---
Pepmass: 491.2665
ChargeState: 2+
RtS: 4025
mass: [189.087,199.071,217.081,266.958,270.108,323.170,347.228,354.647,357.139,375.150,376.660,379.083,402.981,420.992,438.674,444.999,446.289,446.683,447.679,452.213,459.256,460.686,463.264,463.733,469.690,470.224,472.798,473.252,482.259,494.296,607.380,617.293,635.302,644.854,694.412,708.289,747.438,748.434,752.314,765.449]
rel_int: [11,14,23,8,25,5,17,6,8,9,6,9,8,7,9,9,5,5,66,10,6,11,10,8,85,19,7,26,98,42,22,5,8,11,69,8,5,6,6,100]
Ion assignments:
a2	189.087
b2-H2O	199.071
b2	217.081
b3-H2O	270.108
y3	347.228
b4-H2O	357.139
b4	375.150
b5-H2O	470.224
p-H2O++	482.259
y4	494.296
y5	607.380
b6-H2O	617.293
b6	635.302
y6	694.412
y7-H2O	747.438
y7	765.449
Plausible peptides:
* DTASIFSLK (99%)
Modified residues: none; Formula: C44H72N10O15; Monoisotopic mass: 980.5179 Da; Backbone bonds with an ion: 5 of 8; Species: Homo sapiens; Residues whose order the peaks leave open: D1-T2, S7-K9

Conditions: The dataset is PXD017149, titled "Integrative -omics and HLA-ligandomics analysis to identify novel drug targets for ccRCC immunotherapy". Sample source (organism): Homo sapiens. Experimental condition: material: tumor tissue; clinical group: clear cell renal cell carcinoma; extract: HLA class I peptides (W6/32 immunoprecipitation). The peptides were not produced by a protease digestion step. Spectra were acquired by CID fragmentation; the instrument was LTQ Orbitrap.